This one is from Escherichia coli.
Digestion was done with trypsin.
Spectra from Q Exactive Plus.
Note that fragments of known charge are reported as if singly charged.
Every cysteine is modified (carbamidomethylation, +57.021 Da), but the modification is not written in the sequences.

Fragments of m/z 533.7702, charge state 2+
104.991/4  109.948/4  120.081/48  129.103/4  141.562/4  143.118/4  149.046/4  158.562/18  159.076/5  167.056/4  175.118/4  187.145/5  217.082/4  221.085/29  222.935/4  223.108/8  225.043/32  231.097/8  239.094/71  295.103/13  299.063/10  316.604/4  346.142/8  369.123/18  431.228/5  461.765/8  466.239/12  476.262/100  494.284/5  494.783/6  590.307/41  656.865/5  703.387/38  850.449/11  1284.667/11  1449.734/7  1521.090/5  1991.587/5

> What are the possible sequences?
  ESFLNPGFR	high, 99%

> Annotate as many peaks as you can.
120.081: imm F; 175.118: y1; 217.082: b2; 346.142: b3-H2O; 476.262: y4; 590.307: y5; 703.387: y6; 850.449: y7

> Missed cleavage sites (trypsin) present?
It has none.

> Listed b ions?
b2.

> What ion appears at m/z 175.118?
The annotation at m/z 175.118 is y1, which stands for the last residue (R), charge 1+.

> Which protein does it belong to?
3'(2'),5'-bisphosphate nucleotidase CysQ (cysQ, Q8XCG6), residues 234 to 242.